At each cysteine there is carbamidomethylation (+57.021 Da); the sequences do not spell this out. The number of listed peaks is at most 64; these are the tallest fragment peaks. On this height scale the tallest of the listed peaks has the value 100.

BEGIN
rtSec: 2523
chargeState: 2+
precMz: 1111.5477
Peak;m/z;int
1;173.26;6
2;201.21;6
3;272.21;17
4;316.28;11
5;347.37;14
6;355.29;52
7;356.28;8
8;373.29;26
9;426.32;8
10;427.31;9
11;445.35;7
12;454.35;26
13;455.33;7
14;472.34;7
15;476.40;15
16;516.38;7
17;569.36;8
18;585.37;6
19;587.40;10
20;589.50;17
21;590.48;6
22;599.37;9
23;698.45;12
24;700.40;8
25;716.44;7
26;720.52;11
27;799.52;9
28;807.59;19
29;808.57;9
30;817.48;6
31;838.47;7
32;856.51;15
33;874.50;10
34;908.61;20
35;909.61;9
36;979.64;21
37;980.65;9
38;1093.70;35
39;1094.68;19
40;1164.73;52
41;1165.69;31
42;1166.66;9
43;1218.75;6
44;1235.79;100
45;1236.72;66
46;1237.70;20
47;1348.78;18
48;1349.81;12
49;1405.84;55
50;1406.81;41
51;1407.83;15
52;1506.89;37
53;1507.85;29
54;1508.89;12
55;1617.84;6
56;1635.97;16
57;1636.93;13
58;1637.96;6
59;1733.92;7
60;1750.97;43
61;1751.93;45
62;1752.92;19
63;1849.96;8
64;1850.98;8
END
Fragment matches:
b2	173.26
b3	272.21
y3	347.37
b4-H2O	355.29
b4-H2O iso1	356.28
b4	373.29
b5-H2O	454.35
b5	472.34
y4	476.40
b6-H2O	569.36
b6	587.40
y5	589.50
y5 iso1	590.48
b7-H2O	698.45
b7	716.44
y6	720.52
b8-H2O	799.52
y7	807.59
y7 iso1	808.57
b8	817.48
b9-H2O	856.51
b9	874.50
y8	908.61
y8 iso1	909.61
y9	979.64
y9 iso1	980.65
y10	1093.70
y10 iso1	1094.68
y11	1164.73
y11 iso1	1165.69
y12-NH3	1218.75
y12	1235.79
y12 iso1	1236.72
y13	1348.78
y13 iso1	1349.81
y14	1405.84
y14 iso1	1406.81
y15	1506.89
y15 iso1	1507.85
y16-H2O	1617.84
y16	1635.97
y16 iso1	1636.93
y17-NH3	1733.92
y17	1750.97
y17 iso1	1751.93
y18	1849.96
y18 iso1	1850.98
Leading candidate: DGVTVDETGIAANATSMLESLK, 0.99
Molecular formula: C92H156N24O37S | Monoisotopic mass: 2221.0784 Da | Mass error: +1.1 ppm | Share of listed intensity explained: 86% | Cleavages seen: 18 of 21 | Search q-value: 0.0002 | Neutral mass: 2221.081 Da | Residues whose order the peaks leave open: D1-G2, S20-K22

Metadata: Sample details: organism: enrichment culture (Acetobacterium wieringae and Comamonas sp.); material: cells; medium: H2/bicarbonate minimal medium; treatment: isoprene; time: 10 days. Digestion protease: trypsin. MS2 spectra: HCD, acquired on Orbitrap Fusion Lumos. Fragment m/z values are accurate only to about 0.5.